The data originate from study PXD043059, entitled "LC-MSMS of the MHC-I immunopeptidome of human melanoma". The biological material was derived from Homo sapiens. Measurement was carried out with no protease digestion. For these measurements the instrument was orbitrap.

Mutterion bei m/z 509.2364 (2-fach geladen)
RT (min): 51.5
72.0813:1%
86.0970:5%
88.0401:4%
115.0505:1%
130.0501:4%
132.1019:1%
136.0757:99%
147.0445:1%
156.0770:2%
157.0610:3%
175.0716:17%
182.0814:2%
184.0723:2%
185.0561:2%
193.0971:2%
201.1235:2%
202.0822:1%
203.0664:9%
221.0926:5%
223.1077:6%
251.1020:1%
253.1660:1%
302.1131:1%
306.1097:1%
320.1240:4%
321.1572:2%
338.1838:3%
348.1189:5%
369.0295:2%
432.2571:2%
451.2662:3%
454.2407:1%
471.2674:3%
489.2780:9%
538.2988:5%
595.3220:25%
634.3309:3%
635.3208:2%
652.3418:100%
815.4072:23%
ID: DSYGGSLRY
Estimated confidence: 0.99
Elemental formula: C44H64N12O16; Precursor mass error: +1.9 ppm; Intensity explained: 90%; Protein: Basement membrane-specific heparan sulfate proteoglycan core protein (HSPG2, P98160); Position in protein: 608-616; Species: Homo sapiens; Measured neutral mass: 1016.458 Da
Ion assignments:
y1	182.0814
y2	338.1838
y3	451.2662
y4	538.2988
y5	595.3220
y6	652.3418
y7	815.4072
b2	203.0664
y2-NH3	321.1572
y6-H2O	634.3309
y6-NH3	635.3208
b2-H2O	185.0561
b3-H2O	348.1189
a1	88.0401
a2	175.0716
internal-GG	115.0505
internal-GGS-H2O	184.0723
internal-YG-CO	193.0971
internal-SL	201.1235
internal-GGS	202.0822
internal-YG	221.0926
internal-SY-CO	223.1077
internal-SY	251.1020
immonium L/I	86.0970
immonium Y	136.0757